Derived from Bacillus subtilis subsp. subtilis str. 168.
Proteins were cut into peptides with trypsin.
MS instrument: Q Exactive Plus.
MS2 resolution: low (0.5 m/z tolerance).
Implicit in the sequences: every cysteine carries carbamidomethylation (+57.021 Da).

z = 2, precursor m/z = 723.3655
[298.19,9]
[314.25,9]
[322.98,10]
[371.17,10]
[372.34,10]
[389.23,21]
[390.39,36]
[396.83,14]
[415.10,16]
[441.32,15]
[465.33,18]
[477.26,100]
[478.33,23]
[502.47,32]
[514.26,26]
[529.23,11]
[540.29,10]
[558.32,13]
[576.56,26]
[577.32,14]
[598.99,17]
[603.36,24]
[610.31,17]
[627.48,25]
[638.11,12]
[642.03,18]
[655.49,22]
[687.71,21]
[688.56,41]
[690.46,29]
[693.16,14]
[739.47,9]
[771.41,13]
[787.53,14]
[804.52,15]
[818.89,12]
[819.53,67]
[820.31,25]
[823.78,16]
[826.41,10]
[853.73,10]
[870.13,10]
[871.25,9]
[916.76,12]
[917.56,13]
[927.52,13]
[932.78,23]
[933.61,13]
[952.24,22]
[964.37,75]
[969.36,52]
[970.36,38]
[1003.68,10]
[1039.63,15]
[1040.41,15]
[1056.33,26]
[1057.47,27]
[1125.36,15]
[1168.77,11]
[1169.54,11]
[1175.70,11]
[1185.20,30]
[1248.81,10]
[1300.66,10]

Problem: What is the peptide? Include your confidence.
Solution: GNVEELNSTLQNK, 0.99

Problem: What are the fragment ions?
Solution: 371.17 y3-H2O, 372.34 a4 or y3-NH3, 389.23 y3, 502.47 y4, 529.23 b5, 603.36 y5, 638.11 y11(2+), 690.46 y6, 804.52 y7, 826.41 b8-NH3, 917.56 y8, 1039.63 b10-H2O, 1057.47 b10, 1175.70 y10

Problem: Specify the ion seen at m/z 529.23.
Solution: The ion at m/z 529.23 is b5, corresponding to the first 5 residues (GNVEE), charge 1+.